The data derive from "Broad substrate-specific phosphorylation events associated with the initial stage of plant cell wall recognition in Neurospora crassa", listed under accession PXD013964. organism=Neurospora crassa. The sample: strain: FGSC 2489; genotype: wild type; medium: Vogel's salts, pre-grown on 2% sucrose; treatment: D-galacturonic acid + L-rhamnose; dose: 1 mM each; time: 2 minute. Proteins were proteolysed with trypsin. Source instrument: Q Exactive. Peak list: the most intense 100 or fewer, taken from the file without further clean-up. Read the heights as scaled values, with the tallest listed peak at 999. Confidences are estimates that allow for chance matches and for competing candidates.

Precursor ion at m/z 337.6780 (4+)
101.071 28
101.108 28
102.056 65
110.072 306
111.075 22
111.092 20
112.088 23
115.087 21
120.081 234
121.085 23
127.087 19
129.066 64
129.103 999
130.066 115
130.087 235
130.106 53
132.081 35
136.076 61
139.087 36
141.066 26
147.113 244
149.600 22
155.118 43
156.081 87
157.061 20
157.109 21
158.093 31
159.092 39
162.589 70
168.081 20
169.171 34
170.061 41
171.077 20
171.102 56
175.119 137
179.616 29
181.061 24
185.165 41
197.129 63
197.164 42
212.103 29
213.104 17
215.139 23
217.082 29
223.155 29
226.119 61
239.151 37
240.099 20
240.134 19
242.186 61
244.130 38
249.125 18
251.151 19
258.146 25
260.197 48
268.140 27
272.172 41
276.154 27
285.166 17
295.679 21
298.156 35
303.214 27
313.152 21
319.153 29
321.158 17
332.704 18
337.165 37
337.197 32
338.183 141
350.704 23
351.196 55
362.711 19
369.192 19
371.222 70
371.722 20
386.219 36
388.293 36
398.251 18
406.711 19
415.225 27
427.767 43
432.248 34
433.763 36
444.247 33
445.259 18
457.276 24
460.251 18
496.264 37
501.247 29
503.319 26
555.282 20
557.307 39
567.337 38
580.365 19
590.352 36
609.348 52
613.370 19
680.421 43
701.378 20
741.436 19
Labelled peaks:
147.113 y1 +K
260.197 y2 +I
388.293 y3 +K
503.319 y4 +D
590.352 y5 +S
295.679 y5^2
158.093 b2^2 +KW
386.219 b3 +A
501.247 b4 +D
129.103 y1-H2O
130.087 y1-NH3
242.186 y2-H2O
701.378 y6-NH3
350.704 y6-H2O^2
351.196 y6-NH3^2
415.225 y7-H2O^2
298.156 b2-NH3
369.192 b3-NH3
101.108 a1
101.071 immonium Q
102.056 immonium E
159.092 immonium W
130.106 y1-H2O 13C
Proposed peptide: KWADEQSDKIK, probability 0.99
Elemental formula: C59H94N16O20
Precursor error: -0.1 ppm
Cleavages seen: 8 of 10
Protein match: ATP synthase subunit 4, mitochondrial (atp-3, Q7SE71)
Position in protein: 112-122
Protein's organism: Neurospora crassa